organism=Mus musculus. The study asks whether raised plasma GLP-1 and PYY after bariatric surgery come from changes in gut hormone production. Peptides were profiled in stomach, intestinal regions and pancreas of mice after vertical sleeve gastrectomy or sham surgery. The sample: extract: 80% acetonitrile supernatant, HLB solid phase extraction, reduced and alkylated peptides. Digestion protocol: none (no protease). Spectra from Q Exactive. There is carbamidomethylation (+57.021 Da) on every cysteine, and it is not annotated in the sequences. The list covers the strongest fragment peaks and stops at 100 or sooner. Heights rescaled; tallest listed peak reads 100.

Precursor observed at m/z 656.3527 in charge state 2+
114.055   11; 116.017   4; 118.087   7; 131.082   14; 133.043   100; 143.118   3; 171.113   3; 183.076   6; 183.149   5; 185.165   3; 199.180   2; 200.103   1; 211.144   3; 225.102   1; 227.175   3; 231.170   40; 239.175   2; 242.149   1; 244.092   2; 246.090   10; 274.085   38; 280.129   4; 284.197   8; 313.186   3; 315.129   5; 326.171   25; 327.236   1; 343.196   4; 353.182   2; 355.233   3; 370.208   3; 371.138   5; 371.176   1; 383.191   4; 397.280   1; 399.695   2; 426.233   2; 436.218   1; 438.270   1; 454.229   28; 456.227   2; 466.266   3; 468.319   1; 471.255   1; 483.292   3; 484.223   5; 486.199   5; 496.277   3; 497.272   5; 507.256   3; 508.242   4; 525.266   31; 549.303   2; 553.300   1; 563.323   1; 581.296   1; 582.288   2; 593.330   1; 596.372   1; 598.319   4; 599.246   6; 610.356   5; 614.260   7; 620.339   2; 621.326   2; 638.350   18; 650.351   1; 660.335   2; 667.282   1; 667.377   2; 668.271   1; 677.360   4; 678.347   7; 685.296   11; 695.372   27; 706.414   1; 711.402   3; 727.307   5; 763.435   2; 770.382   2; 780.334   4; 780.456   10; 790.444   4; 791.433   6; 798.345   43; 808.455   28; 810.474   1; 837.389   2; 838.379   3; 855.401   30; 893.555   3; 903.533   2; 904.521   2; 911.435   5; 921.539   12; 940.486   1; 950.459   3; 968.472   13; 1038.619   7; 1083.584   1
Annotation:
118.087 → y_1
231.170 → y_2
1038.619 → y_10
114.055 → b_1
274.085 → b_2
371.138 → b_3
484.223 → b_4
599.246 → b_5
727.307 → b_6
798.345 → b_7
911.435 → b_8
810.474 → y_8-H2O
780.334 → b_7-H2O
246.090 → a_2
456.227 → a_4
242.149 → int. AIG
284.197 → int. IGL
313.186 → int. QAI
315.129 → int. DQA
326.171 → int. PLD
355.233 → int. AIGL
370.208 → int. QAIG
371.176 → int. CPL
397.280 → int. IGLL
454.229 → int. PLDQ
486.199 → int. CPLD
525.266 → int. PLDQA
638.350 → int. PLDQAI
133.043 → imm. C(cam)
Putative peptide: (+42.01)-ACPLDQAIGLLV, 99%
Monoisotopic mass: 1310.6904 Da; Precursor error: +0.3 ppm; Explained intensity: 58%; Cleavages seen: 10 of 11